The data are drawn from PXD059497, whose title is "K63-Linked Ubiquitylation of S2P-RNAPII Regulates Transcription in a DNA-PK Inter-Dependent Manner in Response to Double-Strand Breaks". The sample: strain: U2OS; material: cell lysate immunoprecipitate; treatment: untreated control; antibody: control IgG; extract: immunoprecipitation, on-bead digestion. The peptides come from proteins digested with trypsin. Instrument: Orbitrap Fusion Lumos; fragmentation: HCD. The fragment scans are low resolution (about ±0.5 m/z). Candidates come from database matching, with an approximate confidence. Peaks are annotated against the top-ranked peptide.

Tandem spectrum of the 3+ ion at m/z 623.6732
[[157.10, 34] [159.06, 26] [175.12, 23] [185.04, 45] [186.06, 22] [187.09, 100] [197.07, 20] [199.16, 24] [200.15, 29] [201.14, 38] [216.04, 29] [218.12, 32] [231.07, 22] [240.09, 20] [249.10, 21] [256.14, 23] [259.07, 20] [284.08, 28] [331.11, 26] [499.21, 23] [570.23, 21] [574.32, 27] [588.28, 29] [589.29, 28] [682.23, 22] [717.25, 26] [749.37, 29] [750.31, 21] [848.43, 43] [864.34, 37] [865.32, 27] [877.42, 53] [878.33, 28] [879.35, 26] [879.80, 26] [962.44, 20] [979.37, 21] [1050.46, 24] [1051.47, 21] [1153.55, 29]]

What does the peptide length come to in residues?
16 residues in total.

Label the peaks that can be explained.
218.12 is y2; 331.11 is y3; 588.28 is y5; 749.37 is b7; 877.42 is b8; 1153.55 is b10; 200.15 is y2-H2O; 201.14 is y2-NH3; 570.23 is y5-H2O; 878.33 is b8 M+1

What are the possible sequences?
GMFRTVGQLYKEQLAK (prob. 99%)